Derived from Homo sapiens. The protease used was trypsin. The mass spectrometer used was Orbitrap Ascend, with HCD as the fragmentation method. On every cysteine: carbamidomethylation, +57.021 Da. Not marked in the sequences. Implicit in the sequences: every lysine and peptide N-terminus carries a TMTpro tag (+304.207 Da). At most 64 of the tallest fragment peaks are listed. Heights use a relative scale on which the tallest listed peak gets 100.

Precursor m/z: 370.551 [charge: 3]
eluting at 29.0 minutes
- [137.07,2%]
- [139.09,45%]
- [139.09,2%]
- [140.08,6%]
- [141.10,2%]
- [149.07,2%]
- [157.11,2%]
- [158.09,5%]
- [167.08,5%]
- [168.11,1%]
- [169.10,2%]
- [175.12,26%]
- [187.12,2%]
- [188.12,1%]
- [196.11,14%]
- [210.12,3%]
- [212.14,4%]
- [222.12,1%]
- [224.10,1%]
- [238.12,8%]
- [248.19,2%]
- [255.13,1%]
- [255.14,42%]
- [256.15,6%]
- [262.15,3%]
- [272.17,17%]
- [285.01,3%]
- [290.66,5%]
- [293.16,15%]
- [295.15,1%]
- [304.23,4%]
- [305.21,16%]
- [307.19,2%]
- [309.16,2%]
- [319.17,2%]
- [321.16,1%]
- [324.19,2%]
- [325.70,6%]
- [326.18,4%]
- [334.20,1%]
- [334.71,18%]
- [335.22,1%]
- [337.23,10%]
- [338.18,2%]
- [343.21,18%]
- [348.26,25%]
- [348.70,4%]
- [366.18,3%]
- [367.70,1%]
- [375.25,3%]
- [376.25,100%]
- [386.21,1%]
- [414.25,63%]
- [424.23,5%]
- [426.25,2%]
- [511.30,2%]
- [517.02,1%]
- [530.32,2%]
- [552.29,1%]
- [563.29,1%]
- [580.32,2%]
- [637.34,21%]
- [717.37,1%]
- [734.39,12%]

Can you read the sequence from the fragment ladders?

The neutral mass is 1108.631 Da for the 3+ precursor at m/z 370.551.

y fragments, read from the C-terminus, starting with one water and one proton (19.018):
y1 175.12: +156.10 = R
y2 272.17: +97.05 = P
y3 343.21: +71.04 = A
y4 414.25: +71.04 = A
y5 511.30: +97.05 = P
y6 580.32: +69.02 = S(-18.01)
y7 637.34: +57.02 = G
y8 734.39: +97.05 = P
Step from the last y ion to MH+: 375.25 = A with the terminal +304.21

The b ladder begins at 1.007 (a proton) and is read from the N-terminus:
b1 376.25: +375.24 = A with the terminal +304.21
b3 530.32: +154.07 = maybe G + P; order not shown

Matched to APGS[Dehydrated]PAAPR, 1108.631 Da calc.

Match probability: 90%
Annotation: 175.12 -> y1, 272.17 -> y2, 343.21 -> y3, 414.25 -> y4, 511.30 -> y5, 256.15 -> y5^2, 580.32 -> y6, 290.66 -> y6^2, 637.34 -> y7, 319.17 -> y7^2, 734.39 -> y8, 367.70 -> y8^2, 376.25 -> b1, 530.32 -> b3, 157.11 -> y1-H2O, 158.09 -> y1-NH3, 255.14 -> y2-NH3, 326.18 -> y3-NH3, 563.29 -> y6-NH3, 717.37 -> y8-NH3, 348.26 -> a1, 139.09 -> internal S[Dehydrated]P-CO, 141.10 -> internal PA-CO, 149.07 -> internal S[Dehydrated]P-H2O, 167.08 -> internal S[Dehydrated]P, 169.10 -> internal PA, 224.10 -> internal PGS[Dehydrated], 238.12 -> internal S[Dehydrated]PA, 309.16 -> internal S[Dehydrated]PAA, 321.16 -> internal PGS[Dehydrated]P, 305.21 -> tag ion